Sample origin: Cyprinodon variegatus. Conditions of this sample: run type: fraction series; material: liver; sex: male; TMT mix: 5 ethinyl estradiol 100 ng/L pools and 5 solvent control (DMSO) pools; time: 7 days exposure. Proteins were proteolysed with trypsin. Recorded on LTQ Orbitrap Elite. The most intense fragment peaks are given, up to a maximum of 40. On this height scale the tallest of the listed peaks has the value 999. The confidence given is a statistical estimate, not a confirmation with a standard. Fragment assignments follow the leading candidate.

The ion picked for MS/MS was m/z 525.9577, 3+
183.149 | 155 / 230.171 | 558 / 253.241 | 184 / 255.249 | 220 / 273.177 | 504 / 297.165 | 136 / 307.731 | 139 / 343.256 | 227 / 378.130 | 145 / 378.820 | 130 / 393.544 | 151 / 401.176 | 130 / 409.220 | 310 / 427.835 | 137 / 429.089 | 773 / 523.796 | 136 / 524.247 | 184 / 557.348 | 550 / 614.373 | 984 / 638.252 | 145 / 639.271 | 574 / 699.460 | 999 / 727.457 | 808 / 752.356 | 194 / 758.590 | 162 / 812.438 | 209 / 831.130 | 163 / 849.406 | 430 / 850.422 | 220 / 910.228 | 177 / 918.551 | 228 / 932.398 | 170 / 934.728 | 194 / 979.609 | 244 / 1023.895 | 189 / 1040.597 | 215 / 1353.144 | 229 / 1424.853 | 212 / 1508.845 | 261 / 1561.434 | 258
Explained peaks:
409.220 → y3 +FSR
524.247 → y4 +D
639.271 → y5 +N[Deamidated]
752.356 → y6 +I
849.406 → y7 +P
343.256 → b1 +[TMT6plex]-I
557.348 → b3 +VD
614.373 → b4 +G
727.457 → b5 +L
699.460 → a5
378.130 → N[Deamidated]DF internal
230.171 → cleaved tag
Suggested sequence: [TMT6plex]-IVDGLPIN[Deamidated]DFSR
Confidence: confident
Precursor mass error: +0.4 ppm | Cleavages seen: 8 of 11 | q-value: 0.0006 | Precursor neutral mass: 1574.851 Da | Residues whose order the peaks leave open: V2-D3, F10-R12